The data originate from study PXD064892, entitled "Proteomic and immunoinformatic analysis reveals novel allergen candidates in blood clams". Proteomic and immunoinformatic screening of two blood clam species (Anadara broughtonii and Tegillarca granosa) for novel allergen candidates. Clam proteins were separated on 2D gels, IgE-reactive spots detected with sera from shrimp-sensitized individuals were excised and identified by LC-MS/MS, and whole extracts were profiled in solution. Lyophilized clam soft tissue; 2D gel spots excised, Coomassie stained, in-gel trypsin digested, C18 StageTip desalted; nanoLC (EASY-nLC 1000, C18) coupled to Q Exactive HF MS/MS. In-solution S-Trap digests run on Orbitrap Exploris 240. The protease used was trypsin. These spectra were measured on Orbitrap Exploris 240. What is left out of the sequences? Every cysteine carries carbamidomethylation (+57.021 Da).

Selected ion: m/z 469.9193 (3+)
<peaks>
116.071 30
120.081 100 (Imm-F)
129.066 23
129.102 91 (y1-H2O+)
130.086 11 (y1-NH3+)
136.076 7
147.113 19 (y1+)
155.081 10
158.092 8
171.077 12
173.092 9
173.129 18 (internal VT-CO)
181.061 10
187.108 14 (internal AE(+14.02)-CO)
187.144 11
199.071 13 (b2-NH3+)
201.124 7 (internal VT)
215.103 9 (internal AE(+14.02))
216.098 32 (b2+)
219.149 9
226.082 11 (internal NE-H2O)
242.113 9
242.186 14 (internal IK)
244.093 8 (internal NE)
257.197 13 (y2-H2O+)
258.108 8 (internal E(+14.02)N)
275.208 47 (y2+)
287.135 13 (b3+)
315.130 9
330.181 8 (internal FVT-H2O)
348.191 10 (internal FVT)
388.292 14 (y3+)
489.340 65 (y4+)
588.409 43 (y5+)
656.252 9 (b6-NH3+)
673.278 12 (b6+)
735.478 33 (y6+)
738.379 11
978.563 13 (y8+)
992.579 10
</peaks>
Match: TNAE(+14.02)NEFVTIKK (50%); alternatively TNAENE(+14.02)FVTIKK (40%)
Positional isomers that this scan does not fully resolve.